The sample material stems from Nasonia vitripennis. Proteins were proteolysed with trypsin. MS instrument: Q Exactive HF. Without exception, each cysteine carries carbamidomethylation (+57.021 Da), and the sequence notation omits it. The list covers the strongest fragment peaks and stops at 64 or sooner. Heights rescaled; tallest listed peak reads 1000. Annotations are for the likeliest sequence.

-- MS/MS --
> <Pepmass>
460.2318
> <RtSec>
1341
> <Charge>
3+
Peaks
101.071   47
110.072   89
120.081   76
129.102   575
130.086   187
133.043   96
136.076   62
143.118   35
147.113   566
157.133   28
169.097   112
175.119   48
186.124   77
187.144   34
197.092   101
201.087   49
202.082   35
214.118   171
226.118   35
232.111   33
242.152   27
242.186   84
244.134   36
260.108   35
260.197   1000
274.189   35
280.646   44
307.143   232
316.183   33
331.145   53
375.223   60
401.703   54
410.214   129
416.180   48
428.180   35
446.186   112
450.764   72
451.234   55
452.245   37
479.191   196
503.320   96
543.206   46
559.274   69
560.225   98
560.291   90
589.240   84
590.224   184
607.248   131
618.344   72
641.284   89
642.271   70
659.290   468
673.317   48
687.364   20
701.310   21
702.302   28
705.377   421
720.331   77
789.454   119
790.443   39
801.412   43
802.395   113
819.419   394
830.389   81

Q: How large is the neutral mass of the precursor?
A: 1377.674 Da, found by subtracting 1.00728 from the m/z and multiplying the difference by 3.

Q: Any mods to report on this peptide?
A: No, nothing to report.

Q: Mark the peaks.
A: y1 at 147.113, y2 at 307.143, y4 at 479.191, y5 at 607.248, y6 at 720.331, b5 at 560.291, b5++ at 280.646, y1-H2O at 129.102, y1-NH3 at 130.086, y5-H2O at 589.240, y5-NH3 at 590.224, int AVC at 331.145, immonium Q at 101.071, immonium C(cam) at 133.043

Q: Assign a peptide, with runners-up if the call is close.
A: TKAVCVLQGDCK
Assignment confidence: confident

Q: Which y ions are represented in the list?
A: y1, y2, y4, y5 and y6.

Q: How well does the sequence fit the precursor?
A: The expected m/z is 460.2321, making the error -0.6 ppm.